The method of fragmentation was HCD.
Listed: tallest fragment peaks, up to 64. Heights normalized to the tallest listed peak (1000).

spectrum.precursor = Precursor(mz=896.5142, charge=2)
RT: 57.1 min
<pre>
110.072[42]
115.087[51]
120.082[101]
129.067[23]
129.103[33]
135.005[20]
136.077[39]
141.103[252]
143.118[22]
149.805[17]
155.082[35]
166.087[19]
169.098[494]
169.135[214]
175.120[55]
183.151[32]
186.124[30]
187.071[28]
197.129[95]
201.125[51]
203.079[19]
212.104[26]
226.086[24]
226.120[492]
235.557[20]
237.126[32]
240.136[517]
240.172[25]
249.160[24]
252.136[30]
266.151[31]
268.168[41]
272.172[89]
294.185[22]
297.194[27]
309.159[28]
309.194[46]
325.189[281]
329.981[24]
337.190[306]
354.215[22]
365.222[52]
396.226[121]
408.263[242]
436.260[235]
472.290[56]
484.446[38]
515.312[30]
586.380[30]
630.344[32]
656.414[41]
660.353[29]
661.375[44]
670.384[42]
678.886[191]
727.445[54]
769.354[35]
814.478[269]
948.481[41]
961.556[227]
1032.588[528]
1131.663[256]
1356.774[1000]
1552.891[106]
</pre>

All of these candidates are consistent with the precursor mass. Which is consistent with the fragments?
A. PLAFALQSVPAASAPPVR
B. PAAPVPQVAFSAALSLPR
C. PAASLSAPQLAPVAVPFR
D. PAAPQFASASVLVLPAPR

B, namely PAAPVPQVAFSAALSLPR. Matched b and y ion counts: 1 for A, 17 for B, 4 for C and 6 for D.

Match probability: 99%
Peak annotations:
- 1356.774: y(13)
- 1032.588: y(10)
- 240.136: b(3)
- 169.098: b(2)
- 226.120: int(PQ)
- 337.190: b(4)
- 325.189: int(VPQ)
- 814.478: y(8)
- 1131.663: y(11)
- 141.103: a(2)
- 408.263: a(5)
- 436.260: b(5)
- 961.556: y(9)
- 169.135: int(PV-CO)
- 678.886: y(13)²⁺
- 396.226: int(PQVA)
- 1552.891: y(15)
- 120.082: F immonium
- 197.129: int(PV)
- 272.172: y(2)
- 472.290: y(4)
- 175.120: y(1)
- 727.445: y(7)
- 365.222: int(APVP)
- 201.125: int(LS)
- 309.194: a(4)
- 661.375: b(7)
- 670.384: y(13)-NH3²⁺
- 656.414: y(6)
- 268.168: int(APV)
- 294.185: int(PVP)